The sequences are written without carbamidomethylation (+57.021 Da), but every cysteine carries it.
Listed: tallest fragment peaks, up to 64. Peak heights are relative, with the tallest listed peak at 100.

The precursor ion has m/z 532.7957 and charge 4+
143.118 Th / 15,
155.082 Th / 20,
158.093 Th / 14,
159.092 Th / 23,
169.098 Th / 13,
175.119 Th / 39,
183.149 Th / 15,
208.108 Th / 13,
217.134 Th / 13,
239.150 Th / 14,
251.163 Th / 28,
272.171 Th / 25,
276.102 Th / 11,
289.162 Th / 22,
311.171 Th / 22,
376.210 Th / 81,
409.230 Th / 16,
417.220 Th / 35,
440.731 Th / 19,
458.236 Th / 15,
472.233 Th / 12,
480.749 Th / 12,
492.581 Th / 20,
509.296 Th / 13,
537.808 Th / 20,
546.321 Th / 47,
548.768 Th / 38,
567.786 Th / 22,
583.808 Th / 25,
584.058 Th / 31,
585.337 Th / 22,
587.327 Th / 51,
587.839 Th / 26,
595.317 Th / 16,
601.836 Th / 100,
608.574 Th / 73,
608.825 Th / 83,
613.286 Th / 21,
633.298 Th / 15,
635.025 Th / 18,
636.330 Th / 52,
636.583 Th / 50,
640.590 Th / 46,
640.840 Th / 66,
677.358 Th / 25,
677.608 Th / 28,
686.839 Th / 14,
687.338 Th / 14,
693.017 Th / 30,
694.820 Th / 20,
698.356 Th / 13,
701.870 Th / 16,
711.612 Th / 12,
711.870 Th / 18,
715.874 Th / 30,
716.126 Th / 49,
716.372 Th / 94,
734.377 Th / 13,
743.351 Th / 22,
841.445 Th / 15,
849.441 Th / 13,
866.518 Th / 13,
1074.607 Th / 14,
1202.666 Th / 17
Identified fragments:
m/z 175.12: y1 +R
m/z 289.16: y3 +GG
m/z 417.22: y4 +Q
m/z 587.33: y6 +GL
m/z 716.37: y7 +E
m/z 509.30: b9 2+
m/z 1074.61: b10 +G
m/z 537.81: b10 2+
m/z 1202.67: b11 +Q
m/z 601.84: b11 2+
m/z 158.09: y1-NH3
m/z 698.36: y7-H2O
m/z 217.13: b4-H2O 2+
Proposed peptide: ITVHRLPAEGQPLEGLQGGR [strong]
Modifications: none | Molecular formula: C92H154N30O28 | Calculated mass: 2127.1549 Da | Error: -0.6 ppm | Explained intensity: 25% | Bond coverage: 8 of 19

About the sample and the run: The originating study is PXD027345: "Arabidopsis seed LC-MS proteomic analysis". Organism of origin: Arabidopsis thaliana. The study follows total protein levels in Arabidopsis seeds at five physiological stages of germination: dry seed and 6, 26, 48 and 72 hours after imbibition, each in three biological replicates. The proteome was compared with total and polysome-associated mRNA from the same extracts to test whether changes in polysome association precede changes in protein abundance. The sample: strain: Columbia-0; material: germinating seeds; genotype: wild type; extract: total protein, chloroform/methanol precipitation, tryptic digest. Proteolysis was carried out with trypsin. Mass spectrometer: Q Exactive HF. Fragmentation method: HCD.